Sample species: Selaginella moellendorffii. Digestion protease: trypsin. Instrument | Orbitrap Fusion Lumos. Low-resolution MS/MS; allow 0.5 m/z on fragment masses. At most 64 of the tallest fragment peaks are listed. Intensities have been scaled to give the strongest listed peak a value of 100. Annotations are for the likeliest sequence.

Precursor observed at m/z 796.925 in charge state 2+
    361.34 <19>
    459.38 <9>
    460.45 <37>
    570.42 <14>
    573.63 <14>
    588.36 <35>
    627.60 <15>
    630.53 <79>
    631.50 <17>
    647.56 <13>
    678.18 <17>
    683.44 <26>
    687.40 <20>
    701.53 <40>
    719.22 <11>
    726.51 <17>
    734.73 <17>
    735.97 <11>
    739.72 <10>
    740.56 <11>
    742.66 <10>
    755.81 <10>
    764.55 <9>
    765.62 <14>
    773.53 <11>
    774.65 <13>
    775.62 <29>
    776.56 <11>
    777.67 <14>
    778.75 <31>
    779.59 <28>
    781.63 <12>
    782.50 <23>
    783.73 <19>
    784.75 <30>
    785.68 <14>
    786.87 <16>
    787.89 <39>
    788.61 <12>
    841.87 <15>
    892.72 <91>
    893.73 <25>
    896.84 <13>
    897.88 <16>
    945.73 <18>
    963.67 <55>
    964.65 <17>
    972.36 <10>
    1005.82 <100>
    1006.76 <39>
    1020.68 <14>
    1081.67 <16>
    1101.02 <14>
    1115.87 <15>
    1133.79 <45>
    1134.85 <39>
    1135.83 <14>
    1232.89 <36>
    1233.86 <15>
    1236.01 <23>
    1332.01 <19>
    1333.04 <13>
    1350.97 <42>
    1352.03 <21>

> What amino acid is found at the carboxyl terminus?
Lysine, K.

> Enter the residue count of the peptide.
14 residues in total.

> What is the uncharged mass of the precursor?
That works out to 1591.835 Da: (m/z − 1.00728) × 2.

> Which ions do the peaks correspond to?
361.34 y(3); 460.45 y(4); 573.63 y(5); 630.53 y(6); 892.72 y(8); 1005.82 y(9); 1134.85 y(10); 1236.01 y(11); 1350.97 y(12); 740.56 y(13)++; 459.38 b(4); 588.36 b(5); 701.53 b(6); 963.67 b(8); 1020.68 b(9); 1133.79 b(10); 1232.89 b(11); 1332.01 b(12); 775.62 y(7)-H2O; 570.42 b(5)-H2O; 683.44 b(6)-H2O; 782.50 b(7)-H2O; 945.73 b(8)-H2O; 787.89 precursor-H2O++; 631.50 y(6) M+1; 776.56 y(7)-H2O M+1; 893.73 y(8) M+1; 964.65 b(8) M+1; 1006.76 y(9) M+1; 1135.83 y(10) M+1; 1233.86 b(11) M+1; 1333.04 b(12) M+1; 1352.03 y(12) M+1

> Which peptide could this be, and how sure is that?
* LEDTELVYGIVVDK: 99%